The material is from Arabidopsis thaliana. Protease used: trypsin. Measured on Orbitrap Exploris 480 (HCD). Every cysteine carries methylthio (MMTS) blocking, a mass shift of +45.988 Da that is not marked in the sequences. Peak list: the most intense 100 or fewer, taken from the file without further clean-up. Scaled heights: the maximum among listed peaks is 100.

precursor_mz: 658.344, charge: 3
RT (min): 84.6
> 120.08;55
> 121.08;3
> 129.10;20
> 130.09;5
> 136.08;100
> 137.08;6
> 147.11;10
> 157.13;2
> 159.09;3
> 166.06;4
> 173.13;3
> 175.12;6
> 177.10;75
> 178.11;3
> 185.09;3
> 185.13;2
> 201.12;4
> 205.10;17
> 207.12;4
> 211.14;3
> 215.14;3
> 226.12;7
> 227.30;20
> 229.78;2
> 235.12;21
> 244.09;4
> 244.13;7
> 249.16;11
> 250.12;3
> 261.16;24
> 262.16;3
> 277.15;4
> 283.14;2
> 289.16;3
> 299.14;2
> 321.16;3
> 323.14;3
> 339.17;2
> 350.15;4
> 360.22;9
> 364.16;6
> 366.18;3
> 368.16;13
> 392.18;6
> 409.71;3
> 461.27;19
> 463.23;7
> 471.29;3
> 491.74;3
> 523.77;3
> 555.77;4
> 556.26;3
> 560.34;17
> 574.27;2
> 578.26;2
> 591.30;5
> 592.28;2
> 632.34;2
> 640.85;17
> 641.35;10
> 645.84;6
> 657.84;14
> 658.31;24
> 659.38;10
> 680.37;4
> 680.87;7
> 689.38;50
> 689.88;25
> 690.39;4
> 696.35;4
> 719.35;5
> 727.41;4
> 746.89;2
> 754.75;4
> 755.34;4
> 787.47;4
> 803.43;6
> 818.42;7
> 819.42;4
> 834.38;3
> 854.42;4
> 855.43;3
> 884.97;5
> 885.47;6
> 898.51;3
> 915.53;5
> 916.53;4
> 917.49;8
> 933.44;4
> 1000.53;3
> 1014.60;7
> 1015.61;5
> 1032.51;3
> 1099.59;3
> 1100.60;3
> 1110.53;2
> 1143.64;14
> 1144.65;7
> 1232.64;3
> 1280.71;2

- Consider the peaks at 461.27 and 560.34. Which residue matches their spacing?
  The peaks are 99.07 apart, matching valine (V) with residue mass 99.07.

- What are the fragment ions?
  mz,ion
147.11,y1
261.16,y2
360.22,y3
461.27,y4
560.34,y5
787.47,y7
915.53,y8
1014.60,y9
1143.64,y10
640.85,y11²⁺
689.38,y12²⁺
746.89,y13²⁺
803.43,y14²⁺
884.97,y15²⁺
205.10,b2
368.16,b3
129.10,y1-H2O
130.09,y1-NH3
244.13,y2-NH3
898.51,y8-NH3
632.34,y11-NH3²⁺
680.37,y12-H2O²⁺
680.87,y12-NH3²⁺
350.15,b3-H2O
463.23,b4-H2O
578.26,b5-H2O
177.10,a2
173.13,internal-VT-CO
201.12,internal-VT
207.12,internal-PH-CO
235.12,internal-PH
249.16,internal-YL-CO
277.15,internal-YL
364.16,internal-PHE
366.18,internal-HEV
392.18,internal-YLD
719.35,internal-PHEVQQ
120.08,immonium F
136.08,immonium Y
121.08,immonium F M+1
137.08,immonium Y M+1
178.11,a2 M+1
262.16,y2 M+1
641.35,y11²⁺ M+1
689.88,y12²⁺ M+1
690.39,y12²⁺ M+2
885.47,y15²⁺ M+1
916.53,y8 M+1
1015.61,y9 M+1
1144.65,y10 M+1

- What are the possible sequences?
  1. GFYLDPHEVQQVVTVNK [0.99]

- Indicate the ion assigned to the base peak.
  m/z 136.08 is immonium Y: the immonium ion of tyrosine.

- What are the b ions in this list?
  b2 and b3.